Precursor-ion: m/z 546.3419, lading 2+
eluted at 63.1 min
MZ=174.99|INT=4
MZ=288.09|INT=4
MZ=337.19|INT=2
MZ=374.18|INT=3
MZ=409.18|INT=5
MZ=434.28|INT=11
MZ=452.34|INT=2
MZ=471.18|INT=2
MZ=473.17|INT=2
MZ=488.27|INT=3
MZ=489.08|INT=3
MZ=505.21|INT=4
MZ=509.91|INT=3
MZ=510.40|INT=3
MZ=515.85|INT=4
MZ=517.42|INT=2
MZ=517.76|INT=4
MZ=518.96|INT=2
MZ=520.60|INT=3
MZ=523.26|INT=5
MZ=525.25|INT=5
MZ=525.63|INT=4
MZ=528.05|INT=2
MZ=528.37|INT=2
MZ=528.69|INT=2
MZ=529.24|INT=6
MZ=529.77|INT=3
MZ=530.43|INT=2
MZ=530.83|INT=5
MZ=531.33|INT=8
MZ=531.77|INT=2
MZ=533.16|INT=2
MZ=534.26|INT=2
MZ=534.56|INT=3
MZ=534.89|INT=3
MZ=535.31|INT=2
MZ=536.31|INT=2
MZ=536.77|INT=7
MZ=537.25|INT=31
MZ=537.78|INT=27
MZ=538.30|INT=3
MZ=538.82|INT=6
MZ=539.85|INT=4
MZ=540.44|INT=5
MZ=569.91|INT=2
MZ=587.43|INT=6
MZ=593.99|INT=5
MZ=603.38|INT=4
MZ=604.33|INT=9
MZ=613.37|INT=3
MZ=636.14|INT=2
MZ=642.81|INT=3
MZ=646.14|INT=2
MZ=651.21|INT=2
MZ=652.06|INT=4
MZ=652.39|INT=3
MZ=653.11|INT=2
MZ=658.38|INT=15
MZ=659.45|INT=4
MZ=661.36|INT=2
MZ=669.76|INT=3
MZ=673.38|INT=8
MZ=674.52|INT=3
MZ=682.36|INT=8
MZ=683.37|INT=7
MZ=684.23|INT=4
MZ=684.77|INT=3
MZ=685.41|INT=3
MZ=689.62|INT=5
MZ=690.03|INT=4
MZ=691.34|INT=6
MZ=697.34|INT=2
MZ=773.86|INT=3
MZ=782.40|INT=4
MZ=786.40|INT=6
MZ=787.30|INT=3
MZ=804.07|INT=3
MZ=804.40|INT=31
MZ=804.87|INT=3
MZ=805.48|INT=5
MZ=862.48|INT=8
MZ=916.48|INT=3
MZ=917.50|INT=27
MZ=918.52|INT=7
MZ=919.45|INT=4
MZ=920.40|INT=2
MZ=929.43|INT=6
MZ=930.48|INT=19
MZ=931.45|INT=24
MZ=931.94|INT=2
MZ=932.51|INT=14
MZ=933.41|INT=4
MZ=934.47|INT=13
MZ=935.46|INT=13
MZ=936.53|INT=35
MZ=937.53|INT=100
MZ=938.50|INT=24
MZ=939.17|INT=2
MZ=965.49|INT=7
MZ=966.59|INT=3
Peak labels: 174.99 y1 +R; 288.09 y2 +I; 488.27 y4 +SL; 658.38 y6 +LG; 434.28 b1 +(tmtpro)-E; 604.33 b3 +LG; 691.34 b4 +S; 804.40 b5 +L; 917.50 b6 +I; 673.38 b4-H2O; 786.40 b5-H2O; 537.25 p-H2O++; 659.45 y6 iso1; 674.52 b4-H2O iso1; 787.30 b5-H2O iso1; 918.52 b6 iso1
Interpretation: (tmtpro)-ELGSLIR
Assignment confidence: 60%

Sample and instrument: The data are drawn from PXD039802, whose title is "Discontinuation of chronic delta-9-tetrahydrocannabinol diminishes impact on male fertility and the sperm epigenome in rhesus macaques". The biological source of the sample is Macaca mulatta. Sample conditions: run type: fraction series; material: seminal fluid; mixed conditions: pre-THC, moderate THC, heavy THC and post-discontinuation samples plus pooled reference. Digestion: trypsin. Instrument of acquisition: Orbitrap Fusion. MS2 resolution: low (0.5 m/z tolerance).